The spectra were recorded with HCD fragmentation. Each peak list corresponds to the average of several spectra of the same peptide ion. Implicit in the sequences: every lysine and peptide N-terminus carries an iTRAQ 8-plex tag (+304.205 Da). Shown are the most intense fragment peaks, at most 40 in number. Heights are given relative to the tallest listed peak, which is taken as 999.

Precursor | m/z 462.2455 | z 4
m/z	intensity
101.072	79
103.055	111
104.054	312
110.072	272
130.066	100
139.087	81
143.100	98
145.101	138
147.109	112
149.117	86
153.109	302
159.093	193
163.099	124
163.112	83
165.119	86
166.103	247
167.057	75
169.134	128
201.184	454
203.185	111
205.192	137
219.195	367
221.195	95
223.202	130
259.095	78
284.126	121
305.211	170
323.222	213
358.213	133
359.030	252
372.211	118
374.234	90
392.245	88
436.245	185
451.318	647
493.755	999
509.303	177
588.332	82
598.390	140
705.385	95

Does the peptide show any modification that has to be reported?
No modification to report.

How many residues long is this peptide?
The peptide is 10 residues long.

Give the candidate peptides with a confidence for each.
FGPHQDMMFK
Confidence in the match: near certain, 99%

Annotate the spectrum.
ion	m/z
b6++	493.755
y1	451.318
immonium M	104.054
immonium H	110.072
b5++	436.245
b2	509.303
cleaved tag	305.211
y2	598.390
b4++	372.211
immonium Q	101.072